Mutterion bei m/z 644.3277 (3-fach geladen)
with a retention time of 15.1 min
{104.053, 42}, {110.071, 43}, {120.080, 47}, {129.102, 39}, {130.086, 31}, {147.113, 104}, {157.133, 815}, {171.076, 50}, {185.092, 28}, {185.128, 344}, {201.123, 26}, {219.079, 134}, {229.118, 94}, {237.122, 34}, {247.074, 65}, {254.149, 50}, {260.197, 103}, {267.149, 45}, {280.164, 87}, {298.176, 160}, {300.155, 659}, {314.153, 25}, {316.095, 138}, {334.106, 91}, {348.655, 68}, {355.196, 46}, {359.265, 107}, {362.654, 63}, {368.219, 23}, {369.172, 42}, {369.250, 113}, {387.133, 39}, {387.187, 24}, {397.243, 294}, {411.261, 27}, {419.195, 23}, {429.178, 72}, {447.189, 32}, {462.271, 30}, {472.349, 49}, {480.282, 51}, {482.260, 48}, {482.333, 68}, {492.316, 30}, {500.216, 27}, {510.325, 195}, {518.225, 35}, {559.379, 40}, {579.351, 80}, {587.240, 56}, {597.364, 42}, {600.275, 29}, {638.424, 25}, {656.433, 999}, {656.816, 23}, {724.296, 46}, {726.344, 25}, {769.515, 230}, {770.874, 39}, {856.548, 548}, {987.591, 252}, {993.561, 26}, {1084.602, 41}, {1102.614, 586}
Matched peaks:
| m/z | ion |
|---|---|
| 147.113 | y1 +K |
| 260.197 | y2 +L |
| 587.240 | b5 |
| 724.296 | b6 +H |
| 362.654 | b6^2 |
| 419.195 | b7^2 +L |
| 600.275 | b10^2 +FSQ |
| 656.816 | b11^2 +L |
| 770.874 | b13^2 +LD |
| 129.102 | y1-H2O |
| 130.086 | y1-NH3 |
| 104.053 | M immonium |
| 110.071 | H immonium |
| 120.080 | F immonium |
Leading candidate: REEDGHLFSQLLDMLK (prob. 90%)
Molecular formula: C84H135N23O27S
Mass error: -0.3 ppm
Matched intensity: 9%
Bond coverage: 8 of 15
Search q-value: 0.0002
Measured neutral mass: 1929.961 Da
Order not fixed by the main ion series: R1-G5, F8-Q10, L12-D13
Probably mixed in: ALDMSLPSLVLK (2+, m/z 643.87): b2 185.128, b3 300.155, y3 359.265, y4 472.349, b5 518.225, y5 559.379, y6 656.433, y7 769.515, y8 856.548, y9 987.591, y10 1102.614

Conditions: Protein digestion was performed with trypsin. MS/MS acquired on Orbitrap Fusion Lumos.